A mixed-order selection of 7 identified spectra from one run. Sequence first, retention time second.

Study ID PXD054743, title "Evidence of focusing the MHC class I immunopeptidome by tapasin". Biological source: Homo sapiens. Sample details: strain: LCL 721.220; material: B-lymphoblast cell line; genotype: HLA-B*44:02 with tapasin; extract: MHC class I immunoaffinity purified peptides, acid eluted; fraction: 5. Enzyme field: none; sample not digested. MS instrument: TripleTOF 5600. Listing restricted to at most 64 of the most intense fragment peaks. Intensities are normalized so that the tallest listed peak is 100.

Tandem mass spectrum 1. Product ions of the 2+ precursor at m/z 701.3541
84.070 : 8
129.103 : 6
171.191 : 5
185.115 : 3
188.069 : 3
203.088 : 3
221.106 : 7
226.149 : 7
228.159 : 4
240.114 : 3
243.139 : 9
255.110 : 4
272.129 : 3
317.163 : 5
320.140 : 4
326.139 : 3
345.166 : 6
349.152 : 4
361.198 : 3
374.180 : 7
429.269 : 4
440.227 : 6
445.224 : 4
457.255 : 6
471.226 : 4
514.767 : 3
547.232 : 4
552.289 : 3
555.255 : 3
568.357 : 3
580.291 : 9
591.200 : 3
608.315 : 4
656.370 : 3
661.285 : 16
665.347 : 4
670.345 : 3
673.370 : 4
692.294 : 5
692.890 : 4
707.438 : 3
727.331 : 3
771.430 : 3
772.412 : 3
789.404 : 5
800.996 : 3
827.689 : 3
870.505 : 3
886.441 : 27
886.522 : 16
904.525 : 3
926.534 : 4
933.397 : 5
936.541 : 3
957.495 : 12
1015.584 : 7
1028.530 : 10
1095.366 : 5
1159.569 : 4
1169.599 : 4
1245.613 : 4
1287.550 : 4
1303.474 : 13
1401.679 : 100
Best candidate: LEMAAPKGQDRW (prob. 99%)
Fragment assignments:
y(2)	361.198
b(3)	374.180
y(9)^2	514.767
y(10)^2	580.291
y(6)	789.404
y(7)	886.441
y(8)	957.495
y(9)	1028.530
y(10)	1159.569
RT (min): 35.2

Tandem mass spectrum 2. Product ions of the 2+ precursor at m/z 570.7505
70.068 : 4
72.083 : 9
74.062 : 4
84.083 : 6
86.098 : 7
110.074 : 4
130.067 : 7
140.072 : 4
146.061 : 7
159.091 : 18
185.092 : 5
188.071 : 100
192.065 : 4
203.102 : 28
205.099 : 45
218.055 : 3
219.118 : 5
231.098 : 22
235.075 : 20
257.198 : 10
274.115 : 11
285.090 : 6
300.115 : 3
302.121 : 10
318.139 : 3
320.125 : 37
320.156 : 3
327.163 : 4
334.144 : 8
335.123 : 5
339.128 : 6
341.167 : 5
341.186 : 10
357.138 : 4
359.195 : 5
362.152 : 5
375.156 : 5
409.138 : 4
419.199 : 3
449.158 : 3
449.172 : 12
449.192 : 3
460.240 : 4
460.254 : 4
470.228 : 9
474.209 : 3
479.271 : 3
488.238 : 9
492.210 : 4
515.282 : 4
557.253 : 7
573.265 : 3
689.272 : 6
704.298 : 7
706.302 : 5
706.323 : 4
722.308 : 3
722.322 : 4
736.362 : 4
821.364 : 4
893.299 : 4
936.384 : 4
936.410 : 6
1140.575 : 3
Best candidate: TESGLSM(+15.99)VDW (prob. 99%)
Fragment assignments:
imm. V	72.083
a(1)	74.062
imm. L/I	86.098
imm. W	159.091
a(2)	203.102
y(1)	205.099
b(2)	231.098
b(3)-18	300.115
y(2)-18	302.121
y(2)	320.125
int SM(+15.99)V	334.144
b(4)-18	357.138
b(4)	375.156
y(3)	419.199
int SM(+15.99)VD	449.172
a(5)	460.240
b(5)-18	470.228
b(5)	488.238
b(6)-18	557.253
b(7)-18	704.298
b(7)	722.308
b(8)	821.364
b(9)	936.410
RT (min): 48.0

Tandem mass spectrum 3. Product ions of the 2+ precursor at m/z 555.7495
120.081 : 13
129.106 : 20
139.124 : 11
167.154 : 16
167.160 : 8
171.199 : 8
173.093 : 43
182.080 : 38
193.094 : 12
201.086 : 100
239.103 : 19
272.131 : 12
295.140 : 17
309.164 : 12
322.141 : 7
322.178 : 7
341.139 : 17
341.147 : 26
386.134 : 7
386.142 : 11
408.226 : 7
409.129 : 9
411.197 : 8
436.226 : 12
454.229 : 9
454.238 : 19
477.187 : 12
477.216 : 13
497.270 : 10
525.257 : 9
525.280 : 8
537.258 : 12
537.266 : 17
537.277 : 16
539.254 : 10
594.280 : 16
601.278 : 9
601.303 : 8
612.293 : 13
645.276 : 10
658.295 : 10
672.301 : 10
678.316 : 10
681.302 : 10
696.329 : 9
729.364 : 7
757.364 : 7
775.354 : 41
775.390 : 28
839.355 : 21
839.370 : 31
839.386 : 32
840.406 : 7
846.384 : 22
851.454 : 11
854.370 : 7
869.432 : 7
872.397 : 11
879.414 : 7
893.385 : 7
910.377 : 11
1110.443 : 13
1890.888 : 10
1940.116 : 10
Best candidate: AEAPGGELM(+15.99)GY (prob. 90%)
Fragment assignments:
a(2)	173.093
y(1)	182.080
b(2)	201.086
y(2)	239.103
y(3)-64	322.141
int PGGE	341.147
y(3)	386.142
int PGGEL	454.229
y(8)	839.355
b(9)-18	854.370
b(9)	872.397
RT (min): 36.5

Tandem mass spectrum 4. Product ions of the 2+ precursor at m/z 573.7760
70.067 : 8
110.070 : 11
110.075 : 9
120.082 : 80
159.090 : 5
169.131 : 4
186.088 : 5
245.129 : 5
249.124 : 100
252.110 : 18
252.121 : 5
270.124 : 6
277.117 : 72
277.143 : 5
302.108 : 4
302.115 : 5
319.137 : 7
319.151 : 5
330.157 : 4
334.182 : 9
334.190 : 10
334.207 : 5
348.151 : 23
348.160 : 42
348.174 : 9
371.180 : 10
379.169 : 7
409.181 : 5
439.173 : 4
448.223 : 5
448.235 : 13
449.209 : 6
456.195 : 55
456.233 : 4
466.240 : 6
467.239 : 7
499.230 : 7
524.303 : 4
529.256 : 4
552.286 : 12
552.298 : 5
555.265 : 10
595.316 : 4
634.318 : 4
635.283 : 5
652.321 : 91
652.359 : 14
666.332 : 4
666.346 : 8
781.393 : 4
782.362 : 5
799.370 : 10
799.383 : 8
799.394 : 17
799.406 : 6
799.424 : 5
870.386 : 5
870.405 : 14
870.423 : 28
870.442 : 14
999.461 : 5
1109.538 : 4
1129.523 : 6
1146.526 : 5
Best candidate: FEAFPVHNW (prob. 99%)
Fragment assignments:
imm. P	70.067
imm. H	110.070
imm. F	120.082
imm. W	159.090
int FP	245.129
a(2)	249.124
int HN	252.110
b(2)	277.117
y(2)-17	302.115
y(2)	319.137
b(3)	348.151
y(3)-17	439.173
y(3)	456.195
y(4)	555.265
y(5)-17	635.283
y(5)	652.321
y(6)-17	782.362
y(6)	799.394
y(7)	870.423
y(8)	999.461
precursor	1146.526
RT (min): 52.1

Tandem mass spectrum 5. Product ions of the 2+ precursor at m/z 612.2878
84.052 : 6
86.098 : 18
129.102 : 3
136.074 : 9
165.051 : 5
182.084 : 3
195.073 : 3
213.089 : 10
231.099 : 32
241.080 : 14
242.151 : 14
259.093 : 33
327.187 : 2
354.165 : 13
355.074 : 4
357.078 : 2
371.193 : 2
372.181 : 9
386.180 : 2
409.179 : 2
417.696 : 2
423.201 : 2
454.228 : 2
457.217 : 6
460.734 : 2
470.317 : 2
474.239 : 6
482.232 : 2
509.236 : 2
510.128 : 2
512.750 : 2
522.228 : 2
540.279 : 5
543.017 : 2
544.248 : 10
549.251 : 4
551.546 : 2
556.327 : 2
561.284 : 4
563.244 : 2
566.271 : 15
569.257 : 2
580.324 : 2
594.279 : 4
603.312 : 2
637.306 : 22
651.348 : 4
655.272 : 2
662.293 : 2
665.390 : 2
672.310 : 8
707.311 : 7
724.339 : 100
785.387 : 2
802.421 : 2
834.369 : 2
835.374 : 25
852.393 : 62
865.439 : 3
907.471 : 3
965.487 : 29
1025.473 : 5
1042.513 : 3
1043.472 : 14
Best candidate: EELQSARNNY (prob. 99%)
Fragment assignments:
imm. L/I	86.098
imm. Y	136.074
y(1)	182.084
a(2)	231.099
b(2)-18	241.080
int LQ	242.151
b(2)	259.093
b(3)-18	354.165
int ELQ	371.193
b(3)	372.181
y(7)-18^2	417.696
y(8)-18^2	474.239
b(4)-18	482.232
b(9)-18^2	512.750
y(4)-17	549.251
y(4)	566.271
b(5)-18	569.257
y(5)	637.306
y(6)-17	707.311
y(6)	724.339
y(7)-17	835.374
y(7)	852.393
y(8)	965.487
b(9)-17	1025.473
RT (min): 25.2

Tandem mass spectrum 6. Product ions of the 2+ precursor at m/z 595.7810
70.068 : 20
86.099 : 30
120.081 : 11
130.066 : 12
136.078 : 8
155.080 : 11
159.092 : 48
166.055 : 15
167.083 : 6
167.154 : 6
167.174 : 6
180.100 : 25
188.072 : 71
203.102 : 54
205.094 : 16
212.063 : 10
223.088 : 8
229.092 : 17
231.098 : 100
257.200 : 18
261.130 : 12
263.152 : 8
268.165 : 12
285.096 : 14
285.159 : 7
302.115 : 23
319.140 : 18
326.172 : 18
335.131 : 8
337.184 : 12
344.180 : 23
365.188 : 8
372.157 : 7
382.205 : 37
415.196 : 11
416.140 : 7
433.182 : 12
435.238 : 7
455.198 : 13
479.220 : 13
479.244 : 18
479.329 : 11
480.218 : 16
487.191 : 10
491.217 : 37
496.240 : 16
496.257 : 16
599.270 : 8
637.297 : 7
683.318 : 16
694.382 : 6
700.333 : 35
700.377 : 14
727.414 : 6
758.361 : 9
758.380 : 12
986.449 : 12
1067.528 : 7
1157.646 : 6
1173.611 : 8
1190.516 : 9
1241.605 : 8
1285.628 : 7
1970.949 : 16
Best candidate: TEIM(+15.99)PGINNW (prob. 99%)
Fragment assignments:
imm. P	70.068
imm. L/I	86.099
int PG	155.080
imm. W	159.092
a(2)	203.102
y(1)	205.094
int NN	229.092
b(2)	231.098
int PGI	268.165
y(2)-17	302.115
y(2)	319.140
b(3)-18	326.172
b(3)	344.180
int PGIN	382.205
y(3)	433.182
b(4)	491.217
y(6)-17	683.318
y(6)	700.333
b(7)	758.380
b(9)	986.449
RT (min): 48.2

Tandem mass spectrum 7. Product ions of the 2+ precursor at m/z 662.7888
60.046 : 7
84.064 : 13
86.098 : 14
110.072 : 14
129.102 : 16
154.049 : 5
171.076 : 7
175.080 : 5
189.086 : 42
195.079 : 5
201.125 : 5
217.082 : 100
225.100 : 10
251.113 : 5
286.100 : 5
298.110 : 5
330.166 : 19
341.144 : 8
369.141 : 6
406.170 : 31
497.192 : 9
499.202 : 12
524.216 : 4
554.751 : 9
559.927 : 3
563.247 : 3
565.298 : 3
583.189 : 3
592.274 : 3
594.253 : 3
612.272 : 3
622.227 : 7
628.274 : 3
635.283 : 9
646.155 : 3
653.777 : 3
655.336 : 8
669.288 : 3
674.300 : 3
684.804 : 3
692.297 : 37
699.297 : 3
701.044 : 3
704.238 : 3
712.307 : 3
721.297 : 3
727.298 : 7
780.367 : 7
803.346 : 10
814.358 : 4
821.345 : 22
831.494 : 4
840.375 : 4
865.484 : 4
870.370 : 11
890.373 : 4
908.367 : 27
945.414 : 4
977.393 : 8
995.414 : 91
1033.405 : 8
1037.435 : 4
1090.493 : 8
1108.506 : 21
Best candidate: SELSSEGTQHSY (prob. 99%)
Fragment assignments:
imm. L/I	86.098
imm. H	110.072
a(2)	189.086
int LS	201.125
b(2)	217.082
int HS	225.100
b(3)	330.166
y(3)	406.170
y(10)^2	554.751
b(11)-18^2	563.247
y(5)	635.283
precursor-18^2	653.777
y(6)-18	674.300
y(6)	692.297
y(7)-18	803.346
y(7)	821.345
y(8)-18	890.373
y(8)	908.367
y(9)-18	977.393
y(9)	995.414
y(10)-18	1090.493
y(10)	1108.506
RT (min): 26.3